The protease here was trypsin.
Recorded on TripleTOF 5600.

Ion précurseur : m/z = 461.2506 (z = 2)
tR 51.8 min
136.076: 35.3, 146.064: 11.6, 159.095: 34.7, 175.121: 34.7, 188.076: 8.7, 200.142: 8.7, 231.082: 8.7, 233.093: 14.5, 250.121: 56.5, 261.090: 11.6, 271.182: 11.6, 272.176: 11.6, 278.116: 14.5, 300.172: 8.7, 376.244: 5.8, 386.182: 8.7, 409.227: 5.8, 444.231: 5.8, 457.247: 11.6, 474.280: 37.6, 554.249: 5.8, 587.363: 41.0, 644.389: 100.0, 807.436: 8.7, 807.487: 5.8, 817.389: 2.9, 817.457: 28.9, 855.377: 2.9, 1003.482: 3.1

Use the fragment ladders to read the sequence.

With m/z 461.2506 and charge 2+, the precursor has a neutral mass of 920.487 Da.

Stepping through the y ions from the C-terminus, beginning from water plus a proton (19.018):
y1 175.121: +156.103 = R
y3 474.280: +299.159 = a mass that would fit L/I + W
y4 587.363: +113.083 = L/I
y5 644.389: +57.026 = G
y6 807.436: +163.047 = Y
Between the last y ion and the whole peptide (MH+): 114.06 = N

Putting the steps together: NYGL(299.159 Da)R. This is not a full sequence. Any L could be I.

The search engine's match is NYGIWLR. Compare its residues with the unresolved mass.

The gap of 299.159 is WL, calculated 299.163.
Peptide mass: 920.487 Da (calculated).

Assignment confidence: 0.99
Identified fragments:
mz,ion
136.076,immonium Y
175.121,y1
250.121,a2
261.090,b2-NH3
272.176,int. IW-CO
278.116,b2
300.172,int. IW
457.247,y3-NH3
474.280,y3
587.363,y4
644.389,y5
807.436,y6